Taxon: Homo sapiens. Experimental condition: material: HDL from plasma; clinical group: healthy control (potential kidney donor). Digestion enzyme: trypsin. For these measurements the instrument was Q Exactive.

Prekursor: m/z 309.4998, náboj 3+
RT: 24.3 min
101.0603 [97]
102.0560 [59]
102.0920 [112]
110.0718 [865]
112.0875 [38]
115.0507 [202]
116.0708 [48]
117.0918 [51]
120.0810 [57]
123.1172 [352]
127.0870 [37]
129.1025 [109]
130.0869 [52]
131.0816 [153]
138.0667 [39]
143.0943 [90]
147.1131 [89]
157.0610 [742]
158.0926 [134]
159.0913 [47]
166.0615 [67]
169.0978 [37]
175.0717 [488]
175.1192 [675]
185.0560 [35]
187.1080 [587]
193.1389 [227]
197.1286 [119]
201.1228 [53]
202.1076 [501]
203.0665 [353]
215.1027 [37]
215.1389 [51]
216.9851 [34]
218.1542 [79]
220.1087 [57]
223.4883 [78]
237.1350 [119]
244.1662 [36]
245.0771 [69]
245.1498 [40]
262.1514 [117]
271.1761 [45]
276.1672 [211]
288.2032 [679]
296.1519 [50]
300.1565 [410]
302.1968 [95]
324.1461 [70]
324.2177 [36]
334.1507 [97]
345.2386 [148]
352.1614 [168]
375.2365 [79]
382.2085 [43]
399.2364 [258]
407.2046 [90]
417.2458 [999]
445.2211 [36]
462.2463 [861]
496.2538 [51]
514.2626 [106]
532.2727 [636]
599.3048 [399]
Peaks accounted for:
175.1192,y(1)
276.1672,y(2)
462.2463,y(3)
599.3048,y(4)
300.1565,y(4)(2+)
407.2046,y(6)(2+)
158.0926,y(1)-NH3
445.2211,y(3)-NH3
201.1228,a(2)
352.1614,internal DVH
110.0718,Imm-H
112.0875,Imm-R-NH3
159.0913,Imm-W
Likeliest peptide: IDVHWTR (prob. 99%)
Calculated mass: 925.4770 Da | Error: +0.6 ppm | Share of listed intensity explained: 31% | Cleavages seen: 5 of 6 | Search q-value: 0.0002 | Protein: Zinc-alpha-2-glycoprotein (AZGP1, P25311) | Residues: 235-241